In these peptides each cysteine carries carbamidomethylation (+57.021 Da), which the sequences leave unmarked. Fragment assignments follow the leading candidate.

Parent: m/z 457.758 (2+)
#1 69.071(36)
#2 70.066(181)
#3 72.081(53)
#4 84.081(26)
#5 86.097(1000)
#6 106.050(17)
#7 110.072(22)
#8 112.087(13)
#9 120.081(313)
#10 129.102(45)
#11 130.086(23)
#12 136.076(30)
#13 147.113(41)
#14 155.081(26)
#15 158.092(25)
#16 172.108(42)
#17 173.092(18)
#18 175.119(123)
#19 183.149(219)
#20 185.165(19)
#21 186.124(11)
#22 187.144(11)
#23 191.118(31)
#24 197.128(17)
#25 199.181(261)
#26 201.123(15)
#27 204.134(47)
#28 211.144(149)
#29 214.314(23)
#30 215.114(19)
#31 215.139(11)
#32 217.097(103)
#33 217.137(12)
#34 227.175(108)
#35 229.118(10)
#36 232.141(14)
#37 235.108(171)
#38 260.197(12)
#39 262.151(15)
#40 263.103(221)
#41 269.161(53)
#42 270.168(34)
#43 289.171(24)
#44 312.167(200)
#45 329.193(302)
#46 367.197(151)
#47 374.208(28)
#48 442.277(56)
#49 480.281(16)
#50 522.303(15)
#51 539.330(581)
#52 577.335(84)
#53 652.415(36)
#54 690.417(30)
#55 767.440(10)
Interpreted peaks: 70.066: immonium P, 86.097: immonium L/I, 112.087: immonium R-NH3, 120.081: immonium F, 155.081: int. PG, 158.092: y1-NH3, 175.119: y1, 183.149: int. IP-CO, 201.123: int. DI-CO, 211.144: int. IP, 215.114: y2-NH3, 229.118: int. DI, 232.141: y2, 235.108: a2, 263.103: b2, 270.168: y5^2+, 312.167: y3-NH3, 329.193: y3, 442.277: y4, 522.303: y5-NH3, 539.330: y5, 652.415: y6, 767.440: y7
Peptide call: FDIPLPGR (confident, 99%)
Modified residues: none; Molecular formula: C43H67N11O11; Intensity explained: 72%; Backbone bonds with an ion: 7 of 7; Neutral mass: 913.501 Da; Order not shown by the fragments: none

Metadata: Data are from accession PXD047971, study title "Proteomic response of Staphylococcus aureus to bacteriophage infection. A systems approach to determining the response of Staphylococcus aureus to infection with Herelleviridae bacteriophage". Sample: Staphylococcus aureus. The sample: strain: SA191REV (sequence type 239); material: cells; medium: LB. Peptides were produced with trypsin as the protease. The instrument in this experiment was Q Exactive HF.